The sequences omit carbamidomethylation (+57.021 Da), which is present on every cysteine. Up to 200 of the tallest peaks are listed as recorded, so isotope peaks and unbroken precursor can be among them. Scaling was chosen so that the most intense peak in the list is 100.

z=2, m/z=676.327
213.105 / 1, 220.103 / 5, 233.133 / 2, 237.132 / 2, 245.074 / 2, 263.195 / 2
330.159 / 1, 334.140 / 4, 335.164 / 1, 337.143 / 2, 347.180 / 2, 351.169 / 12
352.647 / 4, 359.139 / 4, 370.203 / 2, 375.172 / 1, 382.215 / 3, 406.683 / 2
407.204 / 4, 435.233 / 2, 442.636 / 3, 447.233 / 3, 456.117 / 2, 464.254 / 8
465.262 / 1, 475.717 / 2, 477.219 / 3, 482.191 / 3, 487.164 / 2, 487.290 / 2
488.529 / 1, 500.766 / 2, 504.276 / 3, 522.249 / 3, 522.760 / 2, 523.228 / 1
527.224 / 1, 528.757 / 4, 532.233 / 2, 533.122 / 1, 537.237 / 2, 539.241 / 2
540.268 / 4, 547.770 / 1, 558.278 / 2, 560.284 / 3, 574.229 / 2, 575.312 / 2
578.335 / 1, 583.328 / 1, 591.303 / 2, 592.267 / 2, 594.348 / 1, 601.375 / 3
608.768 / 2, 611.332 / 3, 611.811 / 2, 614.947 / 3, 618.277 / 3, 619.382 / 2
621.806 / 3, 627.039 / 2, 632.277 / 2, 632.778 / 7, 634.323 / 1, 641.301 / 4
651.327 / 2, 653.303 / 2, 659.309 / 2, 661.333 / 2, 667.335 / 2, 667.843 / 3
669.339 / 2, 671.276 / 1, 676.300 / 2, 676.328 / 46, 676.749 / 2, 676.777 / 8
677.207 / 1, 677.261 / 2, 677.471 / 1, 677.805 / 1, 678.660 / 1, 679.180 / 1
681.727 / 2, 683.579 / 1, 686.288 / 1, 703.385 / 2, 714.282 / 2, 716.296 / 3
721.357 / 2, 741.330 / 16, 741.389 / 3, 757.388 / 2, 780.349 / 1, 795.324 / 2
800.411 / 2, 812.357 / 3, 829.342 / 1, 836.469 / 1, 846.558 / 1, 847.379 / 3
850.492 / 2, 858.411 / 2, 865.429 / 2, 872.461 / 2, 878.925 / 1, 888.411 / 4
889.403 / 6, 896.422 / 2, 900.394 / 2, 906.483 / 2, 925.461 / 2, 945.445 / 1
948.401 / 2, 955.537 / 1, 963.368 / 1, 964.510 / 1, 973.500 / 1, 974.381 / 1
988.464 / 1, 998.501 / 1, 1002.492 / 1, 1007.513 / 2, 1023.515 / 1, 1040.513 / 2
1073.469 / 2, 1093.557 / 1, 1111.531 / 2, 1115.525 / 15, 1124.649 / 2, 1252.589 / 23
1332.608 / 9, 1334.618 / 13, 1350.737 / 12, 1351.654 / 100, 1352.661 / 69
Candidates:
  VHNLFGYNMTR (99%)
Mods: none
Theoretical neutral mass: 1350.6503 Da
Explained intensity: 53%
Neutral mass: 1350.639 Da
Residues whose order the peaks leave open: N3-L4, G6-N8, M9-R11
Fragment matches: 237.132 b2, 334.140 y5-NH3 2+, 407.204 y3, 447.233 b4-NH3, 464.254 b4, 465.262 b4 M+1, 558.278 y9 2+, 583.328 a5, 611.332 b5, 618.277 y10-NH3 2+, 651.327 b6-NH3, 667.335 parent-H2O 2+, 667.843 parent-H2O 2+ M+1, 676.328 parent 2+, 741.330 y6, 888.411 y7, 945.445 b8, 1115.525 y9, 1252.589 y10, 1351.654 parent, 1352.661 parent M+1

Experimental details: Protease used: trypsin.